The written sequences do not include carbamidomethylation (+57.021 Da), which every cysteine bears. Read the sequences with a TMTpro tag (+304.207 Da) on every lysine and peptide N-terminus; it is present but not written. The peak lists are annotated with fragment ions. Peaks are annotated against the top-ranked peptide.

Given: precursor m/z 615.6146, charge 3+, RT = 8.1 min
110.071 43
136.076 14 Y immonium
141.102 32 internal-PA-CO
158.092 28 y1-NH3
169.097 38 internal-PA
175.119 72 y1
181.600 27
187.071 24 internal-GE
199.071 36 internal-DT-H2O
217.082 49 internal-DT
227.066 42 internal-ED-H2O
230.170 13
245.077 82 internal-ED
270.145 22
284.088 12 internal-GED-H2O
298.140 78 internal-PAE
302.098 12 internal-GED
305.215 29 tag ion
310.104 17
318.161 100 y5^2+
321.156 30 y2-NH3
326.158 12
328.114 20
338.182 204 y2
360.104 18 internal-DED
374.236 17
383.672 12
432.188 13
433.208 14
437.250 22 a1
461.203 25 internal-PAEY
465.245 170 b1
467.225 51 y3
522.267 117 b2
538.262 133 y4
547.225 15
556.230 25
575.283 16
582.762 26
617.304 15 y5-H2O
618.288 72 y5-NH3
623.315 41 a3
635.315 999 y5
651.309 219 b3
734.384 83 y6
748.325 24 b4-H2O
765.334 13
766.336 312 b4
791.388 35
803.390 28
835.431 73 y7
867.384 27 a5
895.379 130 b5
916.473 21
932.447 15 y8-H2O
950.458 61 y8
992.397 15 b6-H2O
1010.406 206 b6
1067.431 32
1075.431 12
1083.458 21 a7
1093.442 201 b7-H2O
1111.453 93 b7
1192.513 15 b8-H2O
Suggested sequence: CGEDEDTVPAEYR
Probability correct: 0.99
Modifications: only the fixed ones | Elemental formula: C70[13C]7H118N18[15N]2O30S | Precursor error: +0.0 ppm | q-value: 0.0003 | Source protein: Calpastatin (Cast, P51125) | Location: 408-420 | Species: Mus musculus

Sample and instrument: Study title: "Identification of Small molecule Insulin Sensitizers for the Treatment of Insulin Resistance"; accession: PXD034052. The specimen is from Mus musculus. Sample conditions: multiplex: pooled TMTpro-16plex channels of mixed experimental conditions. Peptides were produced with trypsin as the protease. MS/MS on Orbitrap Eclipse, fragmentation by HCD.